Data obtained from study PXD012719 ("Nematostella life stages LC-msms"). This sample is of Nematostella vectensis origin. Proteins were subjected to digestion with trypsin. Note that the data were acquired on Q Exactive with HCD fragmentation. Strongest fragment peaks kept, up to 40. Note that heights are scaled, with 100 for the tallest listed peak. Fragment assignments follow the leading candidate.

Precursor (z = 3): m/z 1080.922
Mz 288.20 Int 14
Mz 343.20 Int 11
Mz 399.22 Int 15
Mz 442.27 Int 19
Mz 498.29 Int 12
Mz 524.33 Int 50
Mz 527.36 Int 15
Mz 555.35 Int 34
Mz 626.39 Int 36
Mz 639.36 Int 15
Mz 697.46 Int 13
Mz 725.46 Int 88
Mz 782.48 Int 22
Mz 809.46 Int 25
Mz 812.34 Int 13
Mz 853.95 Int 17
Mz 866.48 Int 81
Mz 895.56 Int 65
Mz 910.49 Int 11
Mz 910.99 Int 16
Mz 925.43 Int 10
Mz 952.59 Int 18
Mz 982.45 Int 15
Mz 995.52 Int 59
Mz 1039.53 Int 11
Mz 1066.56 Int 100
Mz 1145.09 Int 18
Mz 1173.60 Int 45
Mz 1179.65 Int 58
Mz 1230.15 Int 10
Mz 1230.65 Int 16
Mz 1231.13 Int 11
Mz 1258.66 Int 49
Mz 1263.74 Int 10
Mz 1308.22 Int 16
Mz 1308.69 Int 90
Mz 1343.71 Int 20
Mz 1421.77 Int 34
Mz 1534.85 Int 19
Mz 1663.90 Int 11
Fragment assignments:
288.20,y2+
524.33,y4+
639.36,y5+
809.46,y7+
866.48,y8+
995.52,y9+
1066.56,y10+
1179.65,y11+
1308.69,y12+
1421.77,y13+
1534.85,y14+
1663.90,y15+
1145.09,y21++
1173.60,y22++
1230.15,y23++
1258.66,y24++
1343.71,y26++
343.20,b3+
442.27,b4+
555.35,b5+
626.39,b6+
725.46,b7+
782.48,b8+
895.56,b9+
952.59,b10+
1263.74,b13+
853.95,b17++
910.49,b18++
527.36,a5+
697.46,a7+
399.22,int DVIA
910.99,b18++ isotope
1230.65,y23++ isotope
Candidates:
* KVDVIAVGIGPDVNEAELLEIAEGGLDHVIR (near certain, 99%)
Mods: none
Theoretical neutral mass: 3239.7402 Da
Intensity explained: 93%
Bonds covered: 21 of 30
Source protein: Uncharacterized protein (NEMVEDRAFT_v1g247592, A7SV43)
Stretches of unproven order: K1-D3, P11-V13, N14-A16, G25-L26, H28-V29, I30-R31